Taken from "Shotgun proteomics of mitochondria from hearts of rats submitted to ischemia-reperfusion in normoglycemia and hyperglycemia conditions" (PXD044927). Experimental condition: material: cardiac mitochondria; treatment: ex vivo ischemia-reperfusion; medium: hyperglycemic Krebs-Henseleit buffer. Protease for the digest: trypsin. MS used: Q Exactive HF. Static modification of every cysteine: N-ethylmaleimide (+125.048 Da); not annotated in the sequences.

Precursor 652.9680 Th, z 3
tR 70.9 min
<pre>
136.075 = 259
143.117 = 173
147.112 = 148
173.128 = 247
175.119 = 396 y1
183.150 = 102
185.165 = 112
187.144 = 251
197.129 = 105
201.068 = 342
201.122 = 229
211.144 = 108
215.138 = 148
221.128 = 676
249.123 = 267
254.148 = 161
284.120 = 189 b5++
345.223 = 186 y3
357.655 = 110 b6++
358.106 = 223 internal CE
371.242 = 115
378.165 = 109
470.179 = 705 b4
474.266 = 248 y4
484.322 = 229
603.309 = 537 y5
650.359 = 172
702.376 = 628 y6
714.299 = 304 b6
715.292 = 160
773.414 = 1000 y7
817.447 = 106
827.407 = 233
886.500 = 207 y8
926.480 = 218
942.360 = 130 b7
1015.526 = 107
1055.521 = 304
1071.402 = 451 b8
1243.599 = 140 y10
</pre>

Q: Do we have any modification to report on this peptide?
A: No, none to report.

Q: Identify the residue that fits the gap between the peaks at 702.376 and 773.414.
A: The gap equals 71.038 and corresponds to alanine (A), which has a residue mass of 71.037.

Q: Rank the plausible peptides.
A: HSMNPFCEIAVEEAVR (very strong)

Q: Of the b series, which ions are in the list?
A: b4, b5, b6, b7 and b8.

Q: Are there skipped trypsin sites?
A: Zero missed sites.